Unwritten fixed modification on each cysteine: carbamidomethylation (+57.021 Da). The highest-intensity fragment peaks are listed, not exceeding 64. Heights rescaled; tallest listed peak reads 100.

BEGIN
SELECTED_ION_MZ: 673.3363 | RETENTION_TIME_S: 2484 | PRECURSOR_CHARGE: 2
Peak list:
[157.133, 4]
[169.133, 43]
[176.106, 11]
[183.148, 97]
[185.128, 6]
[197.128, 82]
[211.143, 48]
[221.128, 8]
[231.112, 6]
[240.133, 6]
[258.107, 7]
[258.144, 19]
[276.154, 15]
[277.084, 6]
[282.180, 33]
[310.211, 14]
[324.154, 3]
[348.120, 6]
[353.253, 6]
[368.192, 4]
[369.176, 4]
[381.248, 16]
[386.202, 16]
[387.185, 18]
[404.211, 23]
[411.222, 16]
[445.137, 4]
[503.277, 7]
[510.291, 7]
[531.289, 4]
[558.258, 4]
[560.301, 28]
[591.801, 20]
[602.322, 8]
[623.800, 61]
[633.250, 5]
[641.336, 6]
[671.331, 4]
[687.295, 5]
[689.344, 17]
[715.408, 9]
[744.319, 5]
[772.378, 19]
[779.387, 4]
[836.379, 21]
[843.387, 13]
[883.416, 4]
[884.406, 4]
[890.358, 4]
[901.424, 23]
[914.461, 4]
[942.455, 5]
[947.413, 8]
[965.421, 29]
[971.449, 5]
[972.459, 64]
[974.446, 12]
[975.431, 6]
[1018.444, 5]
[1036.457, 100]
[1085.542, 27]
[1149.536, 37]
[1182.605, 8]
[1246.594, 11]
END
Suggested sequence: unidentified

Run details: The peptides result from digestion with trypsin. Data were collected on Q Exactive.